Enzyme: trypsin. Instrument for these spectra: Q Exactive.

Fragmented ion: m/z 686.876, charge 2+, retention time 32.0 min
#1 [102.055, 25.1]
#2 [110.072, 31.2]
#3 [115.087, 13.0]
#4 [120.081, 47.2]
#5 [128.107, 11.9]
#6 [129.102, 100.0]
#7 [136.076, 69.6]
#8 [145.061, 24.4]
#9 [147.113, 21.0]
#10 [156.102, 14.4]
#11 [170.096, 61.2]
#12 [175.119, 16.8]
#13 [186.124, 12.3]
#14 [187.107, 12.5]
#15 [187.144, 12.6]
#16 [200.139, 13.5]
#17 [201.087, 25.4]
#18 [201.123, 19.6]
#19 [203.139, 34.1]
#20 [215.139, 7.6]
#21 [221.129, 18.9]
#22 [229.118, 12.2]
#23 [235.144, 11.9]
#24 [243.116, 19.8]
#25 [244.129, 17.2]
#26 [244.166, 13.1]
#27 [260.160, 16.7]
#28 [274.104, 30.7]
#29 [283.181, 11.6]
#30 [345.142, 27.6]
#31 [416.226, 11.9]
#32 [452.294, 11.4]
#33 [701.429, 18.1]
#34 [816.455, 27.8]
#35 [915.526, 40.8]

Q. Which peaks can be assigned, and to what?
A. y1 175.119, y7 701.429, y8 816.455, y9 915.526, b2 145.061, b3 274.104, b4 345.142, Imm-E 102.055

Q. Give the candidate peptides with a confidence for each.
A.
#1 SGEAIVDAALSALR - 0.99

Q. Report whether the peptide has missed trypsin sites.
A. None were missed.

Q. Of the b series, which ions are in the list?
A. b2, b3 and b4.